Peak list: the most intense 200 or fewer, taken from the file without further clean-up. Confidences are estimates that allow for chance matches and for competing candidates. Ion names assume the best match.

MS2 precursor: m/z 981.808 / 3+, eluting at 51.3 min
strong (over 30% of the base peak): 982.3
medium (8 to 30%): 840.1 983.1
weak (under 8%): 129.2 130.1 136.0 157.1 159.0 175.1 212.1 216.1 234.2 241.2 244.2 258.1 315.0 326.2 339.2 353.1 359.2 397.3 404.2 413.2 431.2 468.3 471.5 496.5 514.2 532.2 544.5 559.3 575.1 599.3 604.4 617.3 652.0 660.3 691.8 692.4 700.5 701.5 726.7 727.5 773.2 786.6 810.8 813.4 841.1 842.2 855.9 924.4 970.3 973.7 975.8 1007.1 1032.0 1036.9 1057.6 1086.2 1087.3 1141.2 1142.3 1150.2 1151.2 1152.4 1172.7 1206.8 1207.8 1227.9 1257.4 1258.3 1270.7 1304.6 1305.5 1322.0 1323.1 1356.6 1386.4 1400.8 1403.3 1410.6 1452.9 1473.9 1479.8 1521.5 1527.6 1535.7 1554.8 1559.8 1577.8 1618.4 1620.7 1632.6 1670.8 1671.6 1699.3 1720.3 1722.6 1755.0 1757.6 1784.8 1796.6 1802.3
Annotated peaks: immonium Y 136.0; y(1)-H2O 157.1; immonium W 159.0; y(1) 175.1; b(3)^2+ 216.1; b(3)-H2O 413.2; b(3) 431.2; b(4)-H2O 514.2; b(4) 532.2; y(10)^2+ 575.1; a(5) 617.3; y(12)^2+ 652.0; b(12)^2+ 660.3; y(13)^2+ 700.5; y(16)^2+ 842.2; y(26)^3+ 924.4; y(19)^2+ 1007.1; y(20)^2+ 1057.6; y(21)^2+ 1086.2; y(22)-H2O^2+ 1141.2; y(22)^2+ 1150.2; y(23)^2+ 1206.8; y(24)^2+ 1257.4; y(25)^2+ 1322.0
Sequences that fit:
#1 [+42.0106]-MKETIQGTGSWGPEPPGPGTTYSNPRR, 0.95
Modifications: acetylation on the N-terminus | Monoisotopic mass: 2942.3981 Da | Cleavages seen: 14 of 26 | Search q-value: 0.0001 | Protein match: Sentrin-specific protease 3 (Senp3, Q9EP97) | Protein positions: 1-27 | Neutral mass: 2942.402 Da | Order taken from the database: G9-W11, P13-E14, P16-G17, P18-R26

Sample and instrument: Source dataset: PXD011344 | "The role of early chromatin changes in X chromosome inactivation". Sampled organism(s): Mus musculus. Sample conditions: strain: TX1072 female embryonic stem cell line or derived clone; material: embryonic stem cell nuclear extract; extract: anti-FLAG immunoprecipitation, on-bead digest. Enzyme: trypsin. Peptides were fragmented with HCD and the spectra were recorded on Orbitrap Fusion. Low-resolution MS/MS; allow 0.5 m/z on fragment masses.